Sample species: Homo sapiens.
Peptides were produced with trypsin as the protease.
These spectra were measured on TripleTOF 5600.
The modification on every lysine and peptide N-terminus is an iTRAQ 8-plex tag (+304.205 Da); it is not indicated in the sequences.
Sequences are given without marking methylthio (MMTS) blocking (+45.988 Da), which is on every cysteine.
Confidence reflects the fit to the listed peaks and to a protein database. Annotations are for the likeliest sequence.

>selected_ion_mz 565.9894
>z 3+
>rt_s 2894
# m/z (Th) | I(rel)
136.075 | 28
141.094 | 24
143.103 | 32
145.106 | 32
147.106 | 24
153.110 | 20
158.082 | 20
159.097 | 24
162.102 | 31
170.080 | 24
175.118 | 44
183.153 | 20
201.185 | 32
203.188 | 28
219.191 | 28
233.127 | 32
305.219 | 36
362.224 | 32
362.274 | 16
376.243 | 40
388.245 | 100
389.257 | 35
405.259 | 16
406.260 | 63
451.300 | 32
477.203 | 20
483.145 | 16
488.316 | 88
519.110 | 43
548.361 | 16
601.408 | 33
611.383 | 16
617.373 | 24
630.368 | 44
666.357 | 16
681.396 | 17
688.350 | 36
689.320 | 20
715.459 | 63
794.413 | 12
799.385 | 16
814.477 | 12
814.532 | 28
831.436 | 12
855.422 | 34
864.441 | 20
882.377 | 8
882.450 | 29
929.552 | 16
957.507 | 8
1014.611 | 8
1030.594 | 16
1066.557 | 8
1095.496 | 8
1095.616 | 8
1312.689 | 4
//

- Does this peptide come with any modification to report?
  No, none to report.

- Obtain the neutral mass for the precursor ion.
  By the relation M = (m/z − 1.00728) × 3, M is 1694.946 Da.

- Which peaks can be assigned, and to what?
  488.316,y4
406.260,b1
715.459,y6
175.118,y1
389.257,y3
601.408,y5
882.450,b5
136.075,imm. Y
477.203,internal PYTD
864.441,b5-H2O
929.552,y8
1030.594,y9

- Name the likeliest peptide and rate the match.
  TPYTDVNIVTIR [near certain, 99%]

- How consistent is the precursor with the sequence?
  Error in ppm: -2.7 (calculated m/z 565.9909).

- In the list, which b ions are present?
  b1 and b5.

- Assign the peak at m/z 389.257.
  At m/z 389.257 the ion is y3, which denotes the last 3 residues (TIR), charge 1+.